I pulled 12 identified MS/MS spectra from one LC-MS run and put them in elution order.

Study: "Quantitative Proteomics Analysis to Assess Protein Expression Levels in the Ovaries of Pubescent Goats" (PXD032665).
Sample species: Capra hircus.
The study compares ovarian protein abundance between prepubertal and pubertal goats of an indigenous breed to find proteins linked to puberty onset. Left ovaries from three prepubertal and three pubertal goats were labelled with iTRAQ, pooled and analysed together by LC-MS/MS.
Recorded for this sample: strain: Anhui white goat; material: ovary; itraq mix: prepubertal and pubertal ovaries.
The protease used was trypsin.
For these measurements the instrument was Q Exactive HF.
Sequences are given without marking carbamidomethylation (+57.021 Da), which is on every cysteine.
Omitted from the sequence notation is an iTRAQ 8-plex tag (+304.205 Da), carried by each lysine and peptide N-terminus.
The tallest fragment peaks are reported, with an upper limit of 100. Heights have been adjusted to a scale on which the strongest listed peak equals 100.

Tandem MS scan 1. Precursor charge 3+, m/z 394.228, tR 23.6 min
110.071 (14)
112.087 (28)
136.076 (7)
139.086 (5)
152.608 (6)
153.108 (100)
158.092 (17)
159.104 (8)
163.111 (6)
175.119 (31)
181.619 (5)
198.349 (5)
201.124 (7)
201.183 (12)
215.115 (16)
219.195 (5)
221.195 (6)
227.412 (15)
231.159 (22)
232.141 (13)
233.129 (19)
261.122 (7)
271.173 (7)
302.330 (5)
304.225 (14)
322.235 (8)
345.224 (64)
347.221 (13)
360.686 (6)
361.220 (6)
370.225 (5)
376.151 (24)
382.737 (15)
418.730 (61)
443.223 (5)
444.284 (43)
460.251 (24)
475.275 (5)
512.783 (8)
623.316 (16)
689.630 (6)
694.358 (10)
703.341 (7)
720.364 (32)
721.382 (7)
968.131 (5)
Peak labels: y1 (175.119); y2 (232.141); y3 (345.224); y4 (460.251); y5 (623.316); y6 (720.364); y6(2+) (360.686); b1(2+) (231.159); b3(2+) (361.220); b4(2+) (418.730); b5(2+) (475.275); y1-NH3 (158.092); y2-NH3 (215.115); y4-NH3 (443.223); y6-NH3 (703.341); b2-NH3(2+) (271.173); internal PY-CO (233.129); internal PY (261.122); internal PYD (376.151); imm R-NH3 (112.087); imm Y (136.076)
Possible peptides: {"RPYDIGR": "firm, 99%"}
Explained intensity: 55%
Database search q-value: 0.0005

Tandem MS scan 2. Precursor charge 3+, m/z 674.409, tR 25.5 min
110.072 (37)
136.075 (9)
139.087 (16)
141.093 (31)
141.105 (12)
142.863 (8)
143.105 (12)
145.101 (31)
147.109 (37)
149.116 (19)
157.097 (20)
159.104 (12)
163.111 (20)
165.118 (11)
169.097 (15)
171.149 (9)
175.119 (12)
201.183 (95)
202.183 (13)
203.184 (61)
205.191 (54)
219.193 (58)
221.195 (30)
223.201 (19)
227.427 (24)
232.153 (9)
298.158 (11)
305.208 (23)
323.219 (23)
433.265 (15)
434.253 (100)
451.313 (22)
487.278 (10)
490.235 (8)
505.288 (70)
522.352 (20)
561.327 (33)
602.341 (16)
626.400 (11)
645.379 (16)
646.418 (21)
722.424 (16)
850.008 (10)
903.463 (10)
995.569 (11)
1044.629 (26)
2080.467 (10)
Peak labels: y1 (451.313); y2 (522.352); y4 (722.424); y6(2+) (626.400); b1 (434.253); b2 (505.288); b3 (602.341); b2-H2O (487.278); tag ion (305.208)
Possible peptides: {"EAPAPPKAEAK": "firm, 99%"}
Explained intensity: 25%
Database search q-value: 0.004

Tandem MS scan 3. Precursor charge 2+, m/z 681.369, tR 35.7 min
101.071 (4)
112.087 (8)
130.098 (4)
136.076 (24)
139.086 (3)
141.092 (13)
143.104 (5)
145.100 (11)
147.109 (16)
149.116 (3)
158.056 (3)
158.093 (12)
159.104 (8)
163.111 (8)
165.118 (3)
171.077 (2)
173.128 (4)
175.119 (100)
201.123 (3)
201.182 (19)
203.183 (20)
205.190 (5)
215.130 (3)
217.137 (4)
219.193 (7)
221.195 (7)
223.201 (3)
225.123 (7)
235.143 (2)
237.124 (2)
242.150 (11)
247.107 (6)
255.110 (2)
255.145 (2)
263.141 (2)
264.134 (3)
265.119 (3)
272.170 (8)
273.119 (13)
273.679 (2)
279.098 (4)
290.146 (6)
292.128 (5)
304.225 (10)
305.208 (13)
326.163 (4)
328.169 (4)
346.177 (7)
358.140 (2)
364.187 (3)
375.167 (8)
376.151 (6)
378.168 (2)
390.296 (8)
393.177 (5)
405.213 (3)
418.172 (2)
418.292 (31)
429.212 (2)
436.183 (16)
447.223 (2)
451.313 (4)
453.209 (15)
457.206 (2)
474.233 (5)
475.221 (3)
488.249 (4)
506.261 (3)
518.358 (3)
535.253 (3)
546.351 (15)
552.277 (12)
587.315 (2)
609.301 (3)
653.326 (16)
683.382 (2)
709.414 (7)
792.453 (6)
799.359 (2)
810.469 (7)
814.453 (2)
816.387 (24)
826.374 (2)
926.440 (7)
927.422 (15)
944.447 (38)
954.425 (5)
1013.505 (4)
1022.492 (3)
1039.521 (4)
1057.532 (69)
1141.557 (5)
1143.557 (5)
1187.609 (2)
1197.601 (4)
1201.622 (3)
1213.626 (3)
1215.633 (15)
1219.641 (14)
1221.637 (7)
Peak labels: y1 (175.119); y2 (290.146); y3 (453.209); y4 (552.277); y5 (653.326); y6 (816.387); y7 (944.447); b1 (418.292); b2 (546.351); b3 (709.414); b4 (810.469); y1-NH3 (158.093); y2-NH3 (273.119); y3-NH3 (436.183); y4-NH3 (535.253); y6-NH3 (799.359); y7-H2O (926.440); y7-NH3 (927.422); b4-H2O (792.453); a1 (390.296); a2 (518.358); internal TV-CO (173.128); internal TV (201.123); internal VY-CO (235.143); internal YT-CO (237.124); internal YT-H2O (247.107); internal VY (263.141); internal QY-CO (264.134); internal YT (265.119); internal YD (279.098); internal QY (292.128); internal YTV-H2O (346.177); internal YTV (364.187); internal QYT-H2O (375.167); internal VYD (378.168); internal QYT (393.177); imm Q (101.071); imm R-NH3 (112.087); imm Y (136.076)
Possible peptides: {"IQYTVYDR": "firm, 99%"}
Explained intensity: 53%
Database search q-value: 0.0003

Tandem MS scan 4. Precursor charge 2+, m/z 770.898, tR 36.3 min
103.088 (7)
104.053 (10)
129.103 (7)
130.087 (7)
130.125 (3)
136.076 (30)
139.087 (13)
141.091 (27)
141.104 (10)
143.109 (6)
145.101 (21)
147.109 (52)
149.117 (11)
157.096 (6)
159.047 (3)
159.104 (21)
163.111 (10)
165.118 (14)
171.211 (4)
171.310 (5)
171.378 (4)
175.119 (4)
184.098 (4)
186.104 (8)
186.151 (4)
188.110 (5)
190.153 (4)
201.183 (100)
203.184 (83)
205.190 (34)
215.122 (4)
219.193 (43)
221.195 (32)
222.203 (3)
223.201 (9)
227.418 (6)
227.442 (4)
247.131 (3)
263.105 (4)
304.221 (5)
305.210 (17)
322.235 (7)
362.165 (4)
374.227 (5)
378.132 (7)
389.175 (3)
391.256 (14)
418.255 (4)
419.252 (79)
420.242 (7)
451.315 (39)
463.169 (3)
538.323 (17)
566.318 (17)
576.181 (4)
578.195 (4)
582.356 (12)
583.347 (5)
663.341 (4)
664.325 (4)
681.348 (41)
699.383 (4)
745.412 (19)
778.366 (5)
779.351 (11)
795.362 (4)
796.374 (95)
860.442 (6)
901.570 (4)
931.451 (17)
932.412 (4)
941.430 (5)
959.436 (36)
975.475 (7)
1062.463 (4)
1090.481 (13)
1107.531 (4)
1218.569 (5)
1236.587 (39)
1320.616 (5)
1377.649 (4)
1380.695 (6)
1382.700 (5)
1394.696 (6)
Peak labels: y1 (451.315); y2 (582.356); y3 (745.412); y4 (860.442); y5 (975.475); b1 (419.252); b2 (566.318); b3 (681.348); b4 (796.374); b5 (959.436); b6 (1090.481); b3-H2O (663.341); b3-NH3 (664.325); b4-H2O (778.366); b4-NH3 (779.351); b5-H2O (941.430); a1 (391.256); a2 (538.323); imm M (104.053); imm Y (136.076); tag ion (305.210)
Possible peptides: {"NFDDYMK": "firm, 99%"}
Explained intensity: 39%
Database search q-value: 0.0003

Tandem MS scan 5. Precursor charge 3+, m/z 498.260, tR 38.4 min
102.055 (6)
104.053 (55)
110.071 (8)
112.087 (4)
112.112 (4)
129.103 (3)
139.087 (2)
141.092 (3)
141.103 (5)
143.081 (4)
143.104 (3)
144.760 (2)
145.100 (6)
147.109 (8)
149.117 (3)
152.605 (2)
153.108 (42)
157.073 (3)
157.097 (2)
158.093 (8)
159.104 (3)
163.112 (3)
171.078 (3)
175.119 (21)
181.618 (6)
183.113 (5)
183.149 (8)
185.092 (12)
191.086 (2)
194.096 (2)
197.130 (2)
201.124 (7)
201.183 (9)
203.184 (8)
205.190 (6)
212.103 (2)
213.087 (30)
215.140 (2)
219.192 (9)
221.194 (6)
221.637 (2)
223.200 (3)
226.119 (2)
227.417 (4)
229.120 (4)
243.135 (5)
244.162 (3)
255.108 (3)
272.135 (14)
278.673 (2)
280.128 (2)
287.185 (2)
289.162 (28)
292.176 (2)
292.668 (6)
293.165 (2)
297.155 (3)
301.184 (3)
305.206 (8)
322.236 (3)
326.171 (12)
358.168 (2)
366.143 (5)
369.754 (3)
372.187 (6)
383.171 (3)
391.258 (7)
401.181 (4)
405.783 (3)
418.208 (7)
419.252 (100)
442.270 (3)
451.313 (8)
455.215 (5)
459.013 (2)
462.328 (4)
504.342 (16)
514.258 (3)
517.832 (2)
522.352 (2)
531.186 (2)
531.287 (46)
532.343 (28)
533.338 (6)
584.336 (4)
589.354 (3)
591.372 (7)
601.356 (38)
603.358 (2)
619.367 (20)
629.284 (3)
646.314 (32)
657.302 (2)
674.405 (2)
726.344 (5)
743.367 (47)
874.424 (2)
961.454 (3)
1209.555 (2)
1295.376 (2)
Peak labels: y1 (175.119); y2 (289.162); y3 (418.208); y4 (531.287); y5 (646.314); y6 (743.367); y6(2+) (372.187); y7 (874.424); y8 (961.454); b1 (419.252); b2 (532.343); b3 (619.367); y1-NH3 (158.093); y2-NH3 (272.135); y3-NH3 (401.181); y4-NH3 (514.258); y5-NH3 (629.284); y6-NH3 (726.344); b3-H2O (601.356); a1 (391.258); a2 (504.342); a3 (591.372); internal LS-H2O (183.113); internal PD-CO (185.092); internal LS (201.124); internal PD (213.087); internal LE-CO (215.140); internal DL (229.120); internal LE (243.135); internal PDL (326.171); internal PDLE (455.215); imm E (102.055); imm M (104.053); imm R-NH3 (112.087)
Possible peptides: {"NLSMPDLENR": "firm, 99%"}
Explained intensity: 68%
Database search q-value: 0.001

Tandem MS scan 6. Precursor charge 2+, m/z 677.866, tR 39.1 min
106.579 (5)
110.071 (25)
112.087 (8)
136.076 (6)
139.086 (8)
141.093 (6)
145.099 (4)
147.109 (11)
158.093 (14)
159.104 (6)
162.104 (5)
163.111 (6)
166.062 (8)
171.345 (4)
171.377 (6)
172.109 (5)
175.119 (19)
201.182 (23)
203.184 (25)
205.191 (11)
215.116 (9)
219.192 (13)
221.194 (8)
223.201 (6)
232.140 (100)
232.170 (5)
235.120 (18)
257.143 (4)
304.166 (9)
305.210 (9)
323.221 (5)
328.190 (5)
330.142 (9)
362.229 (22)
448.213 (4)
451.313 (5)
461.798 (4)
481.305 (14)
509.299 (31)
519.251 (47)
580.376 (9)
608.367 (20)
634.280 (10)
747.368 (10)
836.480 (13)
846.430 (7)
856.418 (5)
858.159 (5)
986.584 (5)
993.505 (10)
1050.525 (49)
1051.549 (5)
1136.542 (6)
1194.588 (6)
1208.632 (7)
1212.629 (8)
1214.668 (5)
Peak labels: y1 (175.119); y2 (232.140); y4 (448.213); y5 (519.251); y6 (634.280); y7 (747.368); y8 (846.430); y9 (993.505); b1 (362.229); b2 (509.299); b3 (608.367); b5 (836.480); y1-NH3 (158.093); y2-NH3 (215.116); y3-NH3 (330.142); a2 (481.305); a3 (580.376); imm R-NH3 (112.087); tag ion (305.210)
Possible peptides: {"GFVLDATDGR": "firm, 99%"}
Explained intensity: 51%
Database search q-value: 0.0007

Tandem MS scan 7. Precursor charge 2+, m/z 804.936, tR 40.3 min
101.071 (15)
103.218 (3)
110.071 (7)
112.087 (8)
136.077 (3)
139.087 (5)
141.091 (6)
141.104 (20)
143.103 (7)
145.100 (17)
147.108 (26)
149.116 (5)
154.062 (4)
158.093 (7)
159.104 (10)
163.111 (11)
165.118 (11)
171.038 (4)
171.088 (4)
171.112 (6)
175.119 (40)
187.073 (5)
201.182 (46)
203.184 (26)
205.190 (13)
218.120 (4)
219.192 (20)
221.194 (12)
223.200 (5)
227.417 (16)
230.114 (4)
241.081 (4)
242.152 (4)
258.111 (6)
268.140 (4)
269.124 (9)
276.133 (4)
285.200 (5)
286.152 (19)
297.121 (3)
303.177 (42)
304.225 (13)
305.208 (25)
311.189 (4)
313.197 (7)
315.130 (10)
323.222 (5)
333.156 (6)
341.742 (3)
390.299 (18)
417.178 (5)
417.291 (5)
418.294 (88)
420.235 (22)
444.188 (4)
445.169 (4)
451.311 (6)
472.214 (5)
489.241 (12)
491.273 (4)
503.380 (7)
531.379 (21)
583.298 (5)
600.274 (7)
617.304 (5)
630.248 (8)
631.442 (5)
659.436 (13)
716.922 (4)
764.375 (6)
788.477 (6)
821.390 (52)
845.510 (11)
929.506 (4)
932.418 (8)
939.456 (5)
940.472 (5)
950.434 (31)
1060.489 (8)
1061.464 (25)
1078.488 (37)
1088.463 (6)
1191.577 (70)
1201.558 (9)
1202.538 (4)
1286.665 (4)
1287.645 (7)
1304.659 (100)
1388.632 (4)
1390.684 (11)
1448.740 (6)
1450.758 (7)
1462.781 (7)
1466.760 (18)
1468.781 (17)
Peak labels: y1 (175.119); y2 (303.177); y4 (489.241); y5 (617.304); y6 (764.375); y7 (821.390); y8 (950.434); y9 (1078.488); y10 (1191.577); b1 (418.294); b2 (531.379); b3 (659.436); b4 (788.477); b5 (845.510); y1-NH3 (158.093); y2-NH3 (286.152); y4-NH3 (472.214); y5-NH3 (600.274); y8-H2O (932.418); y9-H2O (1060.489); y9-NH3 (1061.464); a1 (390.299); a2 (503.380); a3 (631.442); internal EG (187.073); internal LQ (242.152); internal FQ (276.133); internal QEG-H2O (297.121); internal QEG (315.130); internal GFQ (333.156); imm Q (101.071); imm R-NH3 (112.087)
Possible peptides: {"LLQEGFQGEQR": "firm, 99%"}
Explained intensity: 48%
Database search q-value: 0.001

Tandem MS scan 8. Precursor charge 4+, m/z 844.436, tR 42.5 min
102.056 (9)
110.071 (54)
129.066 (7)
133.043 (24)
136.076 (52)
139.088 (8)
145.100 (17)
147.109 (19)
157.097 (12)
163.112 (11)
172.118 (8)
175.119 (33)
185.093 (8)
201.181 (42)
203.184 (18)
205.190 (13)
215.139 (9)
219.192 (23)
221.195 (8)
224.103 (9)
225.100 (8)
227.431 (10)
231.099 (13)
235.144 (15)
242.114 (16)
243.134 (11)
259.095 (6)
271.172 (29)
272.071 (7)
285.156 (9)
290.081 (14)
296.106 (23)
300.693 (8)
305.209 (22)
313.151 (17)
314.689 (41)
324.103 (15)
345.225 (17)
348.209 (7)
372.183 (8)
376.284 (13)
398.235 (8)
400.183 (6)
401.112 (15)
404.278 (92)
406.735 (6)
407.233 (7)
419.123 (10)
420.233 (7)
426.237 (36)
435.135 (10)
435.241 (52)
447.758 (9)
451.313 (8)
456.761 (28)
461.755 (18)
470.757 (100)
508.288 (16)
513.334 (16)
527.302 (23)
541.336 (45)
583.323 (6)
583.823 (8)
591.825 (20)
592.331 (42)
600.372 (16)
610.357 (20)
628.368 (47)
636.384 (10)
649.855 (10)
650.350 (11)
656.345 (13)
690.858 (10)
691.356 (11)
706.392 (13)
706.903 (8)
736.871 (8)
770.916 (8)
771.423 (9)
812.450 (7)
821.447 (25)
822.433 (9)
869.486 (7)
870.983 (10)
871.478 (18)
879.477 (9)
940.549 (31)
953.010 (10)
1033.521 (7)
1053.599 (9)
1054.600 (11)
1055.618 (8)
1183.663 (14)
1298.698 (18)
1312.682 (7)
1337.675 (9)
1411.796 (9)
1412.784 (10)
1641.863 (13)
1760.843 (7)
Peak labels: y1 (175.119); y3 (345.225); y4 (508.288); y6 (1055.618); y7 (1183.663); y7(2+) (592.331); y8 (1298.698); y8(2+) (649.855); y9 (1411.796); y9(2+) (706.392); y10(2+) (770.916); y11 (1641.863); y11(2+) (821.447); y12(2+) (870.983); b1 (404.278); b2 (541.336); b2(2+) (271.172); b3 (628.368); b3(2+) (314.689); b5 (812.450); b5(2+) (406.735); b6 (869.486); b6(2+) (435.241); b7(2+) (470.757); b8 (1053.599); b8(2+) (527.302); b9(2+) (591.825); b10(2+) (656.345); y7-NH3(2+) (583.823); b3-H2O (610.357); b6-H2O(2+) (426.237); b7-H2O(2+) (461.755); a1 (376.284); a3 (600.372); internal GA (129.066); internal SP-CO (157.097); internal SP (185.093); internal LE-CO (215.139); internal PSG-H2O (224.103); internal TE (231.099); internal PSG (242.114); internal LE (243.134); internal EC-H2O (272.071); internal EC (290.081); internal CY-CO (296.106); internal PSGA (313.151); internal CY (324.103); internal EEC-H2O (401.112); internal EEC (419.123); imm E (102.056); imm H (110.071); imm C(cam) (133.043); imm Y (136.076); y10(2+) M+1 (771.423); y12(2+) M+1 (871.478); b8 M+1 (1054.600)
Possible peptides: {"VHSPSGALEECYVTEIDQDKYAVR": "firm, 99%"}
Explained intensity: 70%
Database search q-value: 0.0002

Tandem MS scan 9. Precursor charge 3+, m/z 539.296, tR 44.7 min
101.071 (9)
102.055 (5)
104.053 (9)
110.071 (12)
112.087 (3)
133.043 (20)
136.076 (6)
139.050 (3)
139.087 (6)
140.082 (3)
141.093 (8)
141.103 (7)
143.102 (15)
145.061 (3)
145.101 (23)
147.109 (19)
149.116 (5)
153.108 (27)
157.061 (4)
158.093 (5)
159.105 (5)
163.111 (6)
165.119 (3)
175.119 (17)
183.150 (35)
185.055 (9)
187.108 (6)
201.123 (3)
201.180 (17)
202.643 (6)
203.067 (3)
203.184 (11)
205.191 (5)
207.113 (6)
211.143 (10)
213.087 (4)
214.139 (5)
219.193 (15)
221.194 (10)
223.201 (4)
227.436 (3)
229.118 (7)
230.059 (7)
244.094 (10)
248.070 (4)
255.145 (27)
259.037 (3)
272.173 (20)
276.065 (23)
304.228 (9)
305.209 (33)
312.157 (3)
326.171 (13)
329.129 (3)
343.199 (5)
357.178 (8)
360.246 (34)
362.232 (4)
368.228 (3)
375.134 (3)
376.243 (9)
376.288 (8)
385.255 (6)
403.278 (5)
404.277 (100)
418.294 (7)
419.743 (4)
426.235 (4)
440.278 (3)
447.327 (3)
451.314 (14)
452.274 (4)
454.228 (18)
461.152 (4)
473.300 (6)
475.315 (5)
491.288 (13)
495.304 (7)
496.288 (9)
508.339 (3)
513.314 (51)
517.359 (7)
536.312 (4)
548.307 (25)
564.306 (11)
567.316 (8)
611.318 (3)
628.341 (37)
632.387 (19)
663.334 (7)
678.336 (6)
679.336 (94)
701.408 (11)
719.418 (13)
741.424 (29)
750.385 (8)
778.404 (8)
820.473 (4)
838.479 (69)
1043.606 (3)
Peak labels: y1 (175.119); y2 (272.173); y3 (385.255); y4 (513.314); y5 (628.341); y6 (741.424); y7 (838.479); y7(2+) (419.743); b1 (404.277); b2 (564.306); b3 (679.336); b4 (778.404); y1-NH3 (158.093); y2-NH3 (255.145); y3-NH3 (368.228); y4-H2O (495.304); y4-NH3 (496.288); y5-NH3 (611.318); y7-H2O (820.473); a1 (376.288); a2 (536.312); internal PL-CO (183.150); internal LD-CO (201.123); internal PL (211.143); internal LD (229.118); internal DQ (244.094); internal CD-CO (248.070); internal CD (276.065); internal DVP (312.157); internal PLD (326.171); internal LDQ (357.178); internal CDV (375.134); internal PLDQ (454.228); internal PLDQL (567.316); imm Q (101.071); imm R-NH3 (112.087); imm C(cam) (133.043)
Possible peptides: {"VCDVPLDQLPR": "firm, 99%"}
Explained intensity: 56%
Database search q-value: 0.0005

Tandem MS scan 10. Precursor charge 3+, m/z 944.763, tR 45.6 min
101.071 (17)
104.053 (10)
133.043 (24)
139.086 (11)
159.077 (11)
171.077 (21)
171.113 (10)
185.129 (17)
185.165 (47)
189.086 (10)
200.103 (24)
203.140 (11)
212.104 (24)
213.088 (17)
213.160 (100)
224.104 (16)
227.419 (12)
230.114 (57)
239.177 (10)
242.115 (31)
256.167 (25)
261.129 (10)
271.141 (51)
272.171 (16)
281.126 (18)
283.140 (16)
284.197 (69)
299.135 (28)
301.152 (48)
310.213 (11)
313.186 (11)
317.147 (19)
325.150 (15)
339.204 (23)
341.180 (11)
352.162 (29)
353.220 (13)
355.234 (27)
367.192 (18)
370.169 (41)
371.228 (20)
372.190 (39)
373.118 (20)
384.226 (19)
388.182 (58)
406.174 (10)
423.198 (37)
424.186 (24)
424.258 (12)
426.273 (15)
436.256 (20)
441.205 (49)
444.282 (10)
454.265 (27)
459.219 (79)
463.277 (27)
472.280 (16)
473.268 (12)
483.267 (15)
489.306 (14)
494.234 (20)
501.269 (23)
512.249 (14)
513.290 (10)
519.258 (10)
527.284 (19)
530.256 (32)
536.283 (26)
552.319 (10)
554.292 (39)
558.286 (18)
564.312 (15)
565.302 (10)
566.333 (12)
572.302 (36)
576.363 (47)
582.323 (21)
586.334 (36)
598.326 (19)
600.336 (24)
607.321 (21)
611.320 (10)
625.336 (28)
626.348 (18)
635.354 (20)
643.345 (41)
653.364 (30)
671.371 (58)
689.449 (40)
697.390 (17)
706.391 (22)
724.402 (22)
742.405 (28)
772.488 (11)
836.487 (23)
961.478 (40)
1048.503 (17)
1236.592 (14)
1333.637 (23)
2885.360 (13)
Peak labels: y2 (272.171); y5 (586.334); y8 (961.478); y9 (1048.503); y11 (1236.592); y12 (1333.637); b2 (463.277); b3 (576.363); b4 (689.449); b5 (836.487); b5-CH4SO (772.488); imm M (104.053); imm C(cam) (133.043)
Possible peptides: {"SAIIM[Oxidation]MCPDCPSTSPYDLSNPR": "good, 85%", "none of these": "speculative, 15%"}
Explained intensity: 14%
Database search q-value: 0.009

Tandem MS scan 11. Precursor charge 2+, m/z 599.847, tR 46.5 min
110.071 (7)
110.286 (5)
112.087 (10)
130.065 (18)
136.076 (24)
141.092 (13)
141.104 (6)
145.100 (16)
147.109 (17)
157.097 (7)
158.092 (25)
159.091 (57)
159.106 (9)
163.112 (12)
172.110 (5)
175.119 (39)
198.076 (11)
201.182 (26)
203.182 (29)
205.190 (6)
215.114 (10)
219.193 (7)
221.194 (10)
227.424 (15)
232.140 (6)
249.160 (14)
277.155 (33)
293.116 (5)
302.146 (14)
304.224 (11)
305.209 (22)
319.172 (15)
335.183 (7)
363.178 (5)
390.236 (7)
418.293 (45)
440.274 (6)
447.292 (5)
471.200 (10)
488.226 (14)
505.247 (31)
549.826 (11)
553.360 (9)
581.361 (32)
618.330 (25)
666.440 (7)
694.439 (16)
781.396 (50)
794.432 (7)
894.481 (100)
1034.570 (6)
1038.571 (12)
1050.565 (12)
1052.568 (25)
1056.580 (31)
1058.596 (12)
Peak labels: y1 (175.119); y2 (232.140); y3 (319.172); y4 (505.247); y5 (618.330); y6 (781.396); b1 (418.293); b2 (581.361); b3 (694.439); y1-NH3 (158.092); y2-NH3 (215.114); y3-NH3 (302.146); y4-NH3 (488.226); a2 (553.360); a3 (666.440); internal YI-CO (249.160); internal YI (277.155); imm R-NH3 (112.087); imm Y (136.076); imm W (159.091); tag ion (305.209)
Possible peptides: {"LYIWSGR": "firm, 99%"}
Explained intensity: 50%
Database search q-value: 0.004

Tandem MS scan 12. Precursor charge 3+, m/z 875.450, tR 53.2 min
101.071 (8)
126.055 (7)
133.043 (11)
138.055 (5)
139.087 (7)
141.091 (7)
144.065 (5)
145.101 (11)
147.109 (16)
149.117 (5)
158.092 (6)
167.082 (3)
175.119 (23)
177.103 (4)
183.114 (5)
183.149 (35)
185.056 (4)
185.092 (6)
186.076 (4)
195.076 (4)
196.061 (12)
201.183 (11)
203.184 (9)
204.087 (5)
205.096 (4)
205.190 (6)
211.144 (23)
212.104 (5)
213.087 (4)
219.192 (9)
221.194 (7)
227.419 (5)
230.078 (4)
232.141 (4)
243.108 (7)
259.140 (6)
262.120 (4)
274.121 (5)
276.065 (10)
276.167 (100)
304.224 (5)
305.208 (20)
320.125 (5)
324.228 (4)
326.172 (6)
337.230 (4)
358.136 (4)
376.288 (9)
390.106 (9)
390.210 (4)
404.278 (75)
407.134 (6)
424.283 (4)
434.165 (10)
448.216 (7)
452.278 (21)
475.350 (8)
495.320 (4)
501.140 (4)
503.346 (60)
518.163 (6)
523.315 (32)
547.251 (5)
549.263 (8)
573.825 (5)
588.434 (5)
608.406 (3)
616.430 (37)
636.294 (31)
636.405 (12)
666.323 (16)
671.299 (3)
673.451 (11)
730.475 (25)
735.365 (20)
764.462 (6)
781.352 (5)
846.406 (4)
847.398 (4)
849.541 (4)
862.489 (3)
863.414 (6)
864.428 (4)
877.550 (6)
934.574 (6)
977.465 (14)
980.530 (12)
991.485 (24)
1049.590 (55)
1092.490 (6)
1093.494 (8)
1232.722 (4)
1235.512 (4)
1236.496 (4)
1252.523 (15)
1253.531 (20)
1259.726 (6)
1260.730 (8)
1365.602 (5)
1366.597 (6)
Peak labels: y1 (175.119); y2 (276.167); y4 (448.216); y5 (549.263); y6 (636.294); y7 (735.365); y8 (863.414); y9 (977.465); y10 (1092.490); y11 (1252.523); y12 (1365.602); b1 (404.278); b2 (503.346); b3 (616.430); b4 (673.451); b5 (730.475); b6 (877.550); b7 (934.574); b8 (1049.590); b10 (1259.726); y1-NH3 (158.092); y2-NH3 (259.140); y8-NH3 (846.406); y11-NH3 (1235.512); a1 (376.288); a2 (475.350); a3 (588.434); internal GF-CO (177.103); internal PL-CO (183.149); internal DP-CO (185.092); internal GF (205.096); internal PL (211.144); internal DP (213.087); internal DN (230.078); internal NQ (243.108); internal GGF (262.120); internal IC (274.121); internal CD (276.065); internal FGD (320.125); internal PLI (324.228); internal DPL (326.172); internal DNQ (358.136); internal CDN (390.106); internal CDNQ (518.163); imm Q (101.071); imm C(cam) (133.043); y10 M+1 (1093.494); y11 M+1 (1253.531); b10 M+1 (1260.730); y12 M+1 (1366.597)
Possible peptides: {"VVIGGFGDPLICDNQVSTGDTR": "firm, 99%"}
Explained intensity: 66%
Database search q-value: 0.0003
Probably co-isolated: FAIQTDPNSNDGLVTVVKPIDFETNR, charge 4, m/z 875.47; its peaks: y3 (390.210); b2 (523.315); b3 (636.405); y5 (666.323); b4 (764.462); b6 (980.530); y8 (991.485)